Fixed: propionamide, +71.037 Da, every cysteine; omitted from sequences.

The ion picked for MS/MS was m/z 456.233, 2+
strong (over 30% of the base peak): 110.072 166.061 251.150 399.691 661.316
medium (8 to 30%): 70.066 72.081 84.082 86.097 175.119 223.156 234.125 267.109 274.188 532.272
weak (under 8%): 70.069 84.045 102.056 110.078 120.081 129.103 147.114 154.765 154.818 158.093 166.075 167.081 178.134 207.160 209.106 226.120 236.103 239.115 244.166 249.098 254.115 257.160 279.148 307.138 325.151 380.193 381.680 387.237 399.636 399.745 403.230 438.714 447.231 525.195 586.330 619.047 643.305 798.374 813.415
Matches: {"IHEEEVR": "99%"}
Elemental formula: C38H62N12O14 | Theoretical neutral mass: 910.4508 Da | Explained intensity: 72% | Cleavages seen: 6 of 6 | Protein match: Glial fibrillary acidic protein (GFAP, P14136) | Position in protein: 203-209 | Species: Homo sapiens
Fragment ions: 399.691 (y6++) | 110.072 (immonium H) | 661.316 (y5+) | 251.150 (b2+) | 274.188 (y2+) | 86.097 (immonium L/I) | 532.272 (y4+) | 175.119 (y1+) | 223.156 (a2+) | 72.081 (immonium V) | 267.109 (int(HE)) | 525.195 (int(HEEE)) | 643.305 (y5-H2O+) | 380.193 (b3+) | 257.160 (y2-NH3+) | 158.093 (y1-NH3+) | 798.374 (y6+) | 239.115 (int(HE-CO)) | 84.045 (immonium E-H2O) | 403.230 (y3+) | 447.231 (precursor-H2O++) | 102.056 (immonium E) | 249.098 (int(HE-H2O))

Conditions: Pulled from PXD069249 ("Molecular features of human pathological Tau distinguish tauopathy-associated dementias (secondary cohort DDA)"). Species of origin: Homo sapiens. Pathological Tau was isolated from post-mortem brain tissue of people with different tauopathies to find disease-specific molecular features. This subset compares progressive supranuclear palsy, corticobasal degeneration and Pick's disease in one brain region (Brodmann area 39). Conditions of this sample: material: brain tissue, Brodmann area 39; extract: sarkosyl-insoluble fraction; clinical group: progressive supranuclear palsy. Proteins were digested with trypsin. The peptide ions were fragmented by HCD; the mass spectrometer was Q Exactive HF.